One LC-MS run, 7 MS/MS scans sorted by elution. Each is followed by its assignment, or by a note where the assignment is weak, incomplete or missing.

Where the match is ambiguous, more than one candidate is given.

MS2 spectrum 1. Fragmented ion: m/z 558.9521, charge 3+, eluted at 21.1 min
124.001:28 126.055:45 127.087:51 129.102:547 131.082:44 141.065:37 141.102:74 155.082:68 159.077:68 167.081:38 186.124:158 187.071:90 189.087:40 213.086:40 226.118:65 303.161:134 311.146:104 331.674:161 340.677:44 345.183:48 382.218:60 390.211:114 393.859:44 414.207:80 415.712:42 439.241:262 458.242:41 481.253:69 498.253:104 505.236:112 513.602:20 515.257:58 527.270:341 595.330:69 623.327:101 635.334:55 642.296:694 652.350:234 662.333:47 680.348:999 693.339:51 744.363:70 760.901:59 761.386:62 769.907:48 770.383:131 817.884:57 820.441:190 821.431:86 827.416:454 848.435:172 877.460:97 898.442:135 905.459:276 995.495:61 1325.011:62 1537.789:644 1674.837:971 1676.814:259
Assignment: RGPAGPSGPAGKDGRTGH 0.99
Molecular formula: C68H111N27O23
Mass error: -0.1 ppm
Protein match: Collagen alpha-2(I) chain (COL1A2, P08123)
Explained peaks:
127.09,internal-GP-CO
131.08,internal-TG-CO
141.07,internal-TG-H2O
155.08,internal-GP
159.08,internal-TG
186.12,internal-GK
226.12,internal-GPA
303.16,b7-H2O^2+
331.67,b8-H2O^2+
340.68,b8^2+
382.22,b4
414.21,y8^2+
415.71,b10-H2O^2+
439.24,b5
498.25,y10^2+
527.27,y5
595.33,a7
623.33,b7
642.30,y6
652.35,a8
662.33,b8-H2O
680.35,b8
770.38,y7
820.44,a10
827.42,y8
848.44,b10
877.46,a11
898.44,y9
905.46,b11
995.50,y10
1674.84,prec

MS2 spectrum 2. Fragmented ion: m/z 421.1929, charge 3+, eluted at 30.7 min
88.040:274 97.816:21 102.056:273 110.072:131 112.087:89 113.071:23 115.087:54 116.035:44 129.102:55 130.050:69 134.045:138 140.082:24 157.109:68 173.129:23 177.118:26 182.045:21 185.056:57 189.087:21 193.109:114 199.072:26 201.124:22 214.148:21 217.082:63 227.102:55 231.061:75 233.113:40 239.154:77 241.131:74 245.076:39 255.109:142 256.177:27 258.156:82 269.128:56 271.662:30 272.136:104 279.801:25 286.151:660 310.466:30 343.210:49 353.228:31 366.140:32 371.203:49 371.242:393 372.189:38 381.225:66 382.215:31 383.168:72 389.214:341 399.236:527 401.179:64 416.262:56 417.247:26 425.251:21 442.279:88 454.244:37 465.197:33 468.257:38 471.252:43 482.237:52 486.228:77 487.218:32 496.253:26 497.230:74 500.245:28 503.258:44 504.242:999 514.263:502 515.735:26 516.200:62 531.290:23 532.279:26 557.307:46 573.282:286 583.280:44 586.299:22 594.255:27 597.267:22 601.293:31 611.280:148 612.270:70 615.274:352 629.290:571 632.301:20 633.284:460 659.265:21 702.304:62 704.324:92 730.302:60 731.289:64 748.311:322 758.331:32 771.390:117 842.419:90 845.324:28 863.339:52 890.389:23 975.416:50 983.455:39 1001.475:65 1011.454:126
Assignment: RELDDEDRDV 0.65; RELDDDERDV 0.10; none of these 0.25
Explained peaks, assuming the first:
88.04,imm(D)
102.06,imm(E)
112.09,imm(R-NH3)
217.08,internal-DE-CO
231.06,internal-DD
233.11,y2
245.08,internal-DE
258.16,a2
269.13,b2-NH3
272.14,internal-DR
286.15,b2
371.20,y3-H2O
371.24,a3
372.19,y3-NH3
381.23,b3-H2O
383.17,internal-EDR-H2O
389.21,y3
399.24,b3
401.18,internal-EDR
486.23,y4-H2O
487.22,y4-NH3
496.25,b4-H2O
504.24,y4
514.26,b4
601.29,a5
611.28,b5-H2O
615.27,y5-H2O
629.29,b5
633.28,y5
730.30,y6-H2O
731.29,y6-NH3
748.31,y6
758.33,b6
845.32,y7-H2O
863.34,y7
1011.45,b8-H2O

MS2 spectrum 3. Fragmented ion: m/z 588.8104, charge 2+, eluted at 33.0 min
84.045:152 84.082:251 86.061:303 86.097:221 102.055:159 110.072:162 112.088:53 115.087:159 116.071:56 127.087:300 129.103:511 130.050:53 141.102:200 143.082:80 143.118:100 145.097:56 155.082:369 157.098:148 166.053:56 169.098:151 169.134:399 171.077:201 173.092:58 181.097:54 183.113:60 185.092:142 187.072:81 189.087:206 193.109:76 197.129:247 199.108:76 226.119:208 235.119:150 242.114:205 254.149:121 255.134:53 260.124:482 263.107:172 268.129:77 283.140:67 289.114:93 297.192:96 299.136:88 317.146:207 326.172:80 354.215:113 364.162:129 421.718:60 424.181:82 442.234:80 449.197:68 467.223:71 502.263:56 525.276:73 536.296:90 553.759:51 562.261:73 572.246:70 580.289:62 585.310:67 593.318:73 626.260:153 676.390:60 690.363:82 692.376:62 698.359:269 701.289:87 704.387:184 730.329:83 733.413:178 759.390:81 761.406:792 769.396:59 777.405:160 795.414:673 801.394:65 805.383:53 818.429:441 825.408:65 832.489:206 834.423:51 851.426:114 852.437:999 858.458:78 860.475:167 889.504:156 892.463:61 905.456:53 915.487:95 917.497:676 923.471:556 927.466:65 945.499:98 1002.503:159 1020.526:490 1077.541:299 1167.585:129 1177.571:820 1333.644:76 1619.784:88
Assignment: VGPAGPRGPAGPSG 0.99
Molecular formula: C50H81N17O16
Mass error: +1.3 ppm
Protein match: Collagen alpha-2(I) chain (COL1A2, P08123)
Explained peaks:
112.09,imm(R-NH3)
129.10,a2
157.10,b2
226.12,internal-GPA
242.11,y3-H2O
254.15,b3
260.12,y3
283.14,internal-GPAG
299.14,y4-H2O
317.15,y4
467.22,y6-H2O
536.30,internal-PAGPRG
698.36,y8
777.41,y9-H2O
795.41,y9
834.42,y10-H2O
852.44,y10
860.48,b10
889.50,a11
905.46,y11-H2O
917.50,b11
923.47,y11
1020.53,y12
1077.54,y13

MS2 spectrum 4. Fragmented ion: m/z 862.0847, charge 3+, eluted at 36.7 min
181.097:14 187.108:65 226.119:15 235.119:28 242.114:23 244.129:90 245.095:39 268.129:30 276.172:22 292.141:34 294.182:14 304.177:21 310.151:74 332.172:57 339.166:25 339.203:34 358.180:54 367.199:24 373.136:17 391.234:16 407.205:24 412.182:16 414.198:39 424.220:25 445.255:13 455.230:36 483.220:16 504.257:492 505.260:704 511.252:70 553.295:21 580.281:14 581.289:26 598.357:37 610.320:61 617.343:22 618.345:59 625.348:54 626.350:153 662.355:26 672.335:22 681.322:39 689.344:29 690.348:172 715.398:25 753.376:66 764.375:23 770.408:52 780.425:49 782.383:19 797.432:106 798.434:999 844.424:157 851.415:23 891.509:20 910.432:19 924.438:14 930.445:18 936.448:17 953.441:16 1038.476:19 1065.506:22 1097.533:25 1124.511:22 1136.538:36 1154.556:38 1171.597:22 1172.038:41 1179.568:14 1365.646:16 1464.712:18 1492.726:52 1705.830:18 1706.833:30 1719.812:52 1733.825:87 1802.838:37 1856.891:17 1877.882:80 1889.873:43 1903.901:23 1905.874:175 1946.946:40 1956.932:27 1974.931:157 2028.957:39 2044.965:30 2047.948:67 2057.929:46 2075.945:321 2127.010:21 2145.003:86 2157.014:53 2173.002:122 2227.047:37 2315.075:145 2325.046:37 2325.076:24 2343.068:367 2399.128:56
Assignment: no reliable match

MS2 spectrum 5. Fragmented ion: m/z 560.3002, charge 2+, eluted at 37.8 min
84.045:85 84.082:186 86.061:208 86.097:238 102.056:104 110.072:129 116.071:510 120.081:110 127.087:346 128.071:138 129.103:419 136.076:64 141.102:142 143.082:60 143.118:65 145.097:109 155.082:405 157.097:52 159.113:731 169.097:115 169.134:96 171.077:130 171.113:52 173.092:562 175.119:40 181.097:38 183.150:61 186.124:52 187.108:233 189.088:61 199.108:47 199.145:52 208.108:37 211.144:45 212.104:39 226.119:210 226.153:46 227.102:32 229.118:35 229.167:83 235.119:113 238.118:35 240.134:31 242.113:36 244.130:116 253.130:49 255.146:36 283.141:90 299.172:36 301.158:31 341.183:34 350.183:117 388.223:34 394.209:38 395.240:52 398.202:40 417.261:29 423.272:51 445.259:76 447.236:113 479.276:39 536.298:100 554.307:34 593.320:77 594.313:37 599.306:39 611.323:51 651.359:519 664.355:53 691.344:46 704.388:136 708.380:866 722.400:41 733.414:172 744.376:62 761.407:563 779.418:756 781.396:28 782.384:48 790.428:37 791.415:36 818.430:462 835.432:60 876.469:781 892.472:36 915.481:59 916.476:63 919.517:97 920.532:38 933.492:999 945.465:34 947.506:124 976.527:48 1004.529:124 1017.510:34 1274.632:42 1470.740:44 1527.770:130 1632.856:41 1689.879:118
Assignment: SVGPAGPRGPAGP 0.99
Molecular formula: C48H78N16O15
Mass error: +2.3 ppm
Protein match: Collagen alpha-2(I) chain (COL1A2, P08123)
Explained peaks:
116.07,y1
129.10,internal-VG-CO
155.08,y2-H2O
157.10,internal-VG
159.11,a2
169.10,b2-H2O
173.09,y2
187.11,b2
226.12,b3-H2O
244.13,b3
283.14,internal-GPAG
341.18,b4
394.21,b5-H2O
398.20,y5
479.28,internal-PAGPR
536.30,internal-PAGPRG
554.31,y6
651.36,y7
704.39,b8-H2O
708.38,y8
722.40,b8
761.41,b9-H2O
779.42,b9
876.47,b10
919.52,a11
933.49,y11
947.51,b11
1004.53,b12

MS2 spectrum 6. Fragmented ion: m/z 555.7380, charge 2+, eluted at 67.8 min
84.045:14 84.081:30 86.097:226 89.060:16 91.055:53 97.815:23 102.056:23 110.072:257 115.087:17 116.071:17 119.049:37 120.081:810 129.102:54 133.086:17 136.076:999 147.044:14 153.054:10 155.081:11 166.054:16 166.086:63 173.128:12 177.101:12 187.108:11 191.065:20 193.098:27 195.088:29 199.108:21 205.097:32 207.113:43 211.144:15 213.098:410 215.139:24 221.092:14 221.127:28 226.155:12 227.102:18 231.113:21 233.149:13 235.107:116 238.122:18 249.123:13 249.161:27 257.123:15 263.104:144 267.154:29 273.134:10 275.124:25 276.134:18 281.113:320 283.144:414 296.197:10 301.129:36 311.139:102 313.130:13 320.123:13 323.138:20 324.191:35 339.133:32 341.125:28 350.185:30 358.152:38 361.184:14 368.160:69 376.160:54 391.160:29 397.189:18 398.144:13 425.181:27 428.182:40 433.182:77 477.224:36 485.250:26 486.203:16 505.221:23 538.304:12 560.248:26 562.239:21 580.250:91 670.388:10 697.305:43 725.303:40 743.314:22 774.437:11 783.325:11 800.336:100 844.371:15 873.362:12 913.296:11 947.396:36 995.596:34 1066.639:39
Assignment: YFGYFGYHG 0.99
Molecular formula: C57H63N11O13
Mass error: +0.7 ppm
Protein match: Enamelin (ENAM, Q9NRM1)
Explained peaks:
110.07,imm(H)
120.08,imm(F)
136.08,imm(Y)
177.10,internal-FG-CO
193.10,internal-GY-CO
195.09,y2-H2O
205.10,internal-FG
213.10,y2
221.09,internal-GY
273.13,internal-YH-CO
283.14,a2
301.13,internal-YH
311.14,b2
358.15,y3-H2O
368.16,b3
376.16,y3
425.18,internal-GYFG
433.18,y4
505.22,internal-FGYH
580.25,y5
743.31,y6
800.34,y7
947.40,y8

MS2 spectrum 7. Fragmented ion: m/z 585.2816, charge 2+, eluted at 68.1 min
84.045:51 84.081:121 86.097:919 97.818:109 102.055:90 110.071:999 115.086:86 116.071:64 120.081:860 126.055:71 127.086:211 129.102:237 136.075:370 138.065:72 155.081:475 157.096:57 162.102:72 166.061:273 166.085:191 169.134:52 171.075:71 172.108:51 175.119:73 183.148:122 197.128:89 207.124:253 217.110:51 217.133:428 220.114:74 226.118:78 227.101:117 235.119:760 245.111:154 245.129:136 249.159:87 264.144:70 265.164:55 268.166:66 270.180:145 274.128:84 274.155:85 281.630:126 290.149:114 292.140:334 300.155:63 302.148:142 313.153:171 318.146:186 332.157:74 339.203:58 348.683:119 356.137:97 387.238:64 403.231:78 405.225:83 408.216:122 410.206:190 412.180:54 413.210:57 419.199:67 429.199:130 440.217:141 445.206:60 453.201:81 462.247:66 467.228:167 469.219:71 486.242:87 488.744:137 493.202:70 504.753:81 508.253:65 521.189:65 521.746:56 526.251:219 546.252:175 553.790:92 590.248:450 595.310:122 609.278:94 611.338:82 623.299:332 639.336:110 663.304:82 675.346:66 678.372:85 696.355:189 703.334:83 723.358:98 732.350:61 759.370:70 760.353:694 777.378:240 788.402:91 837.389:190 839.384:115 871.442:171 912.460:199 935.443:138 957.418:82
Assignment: PHM[Oxidation]AHLGPFF 0.99
Molecular formula: C56H76N14O12S
Mass error: -0.1 ppm
Protein match: Enamelin (ENAM, Q9NRM1)
Explained peaks:
86.10,imm(L/I)
110.07,imm(H)
120.08,imm(F)
166.09,y1
207.12,a2
217.11,b2-H2O
235.12,b2
268.17,internal-LGP
302.15,internal-GPF
313.15,y2
356.14,internal-HM[Oxidation]A
405.23,internal-HLGP
410.21,y3
467.23,y4
469.22,internal-M[Oxidation]AHL
526.25,b5-CH4SO
590.25,b5
639.34,b6-CH4SO
696.36,b7-CH4SO
703.33,b6
760.35,b7
788.40,y7
839.38,b8-H2O
871.44,y8-CH4SO
935.44,y8

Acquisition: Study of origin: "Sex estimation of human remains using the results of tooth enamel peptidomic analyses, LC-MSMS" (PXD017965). The sample material stems from Homo sapiens. The peptides were not produced by a protease digestion step. Instrument | Q Exactive.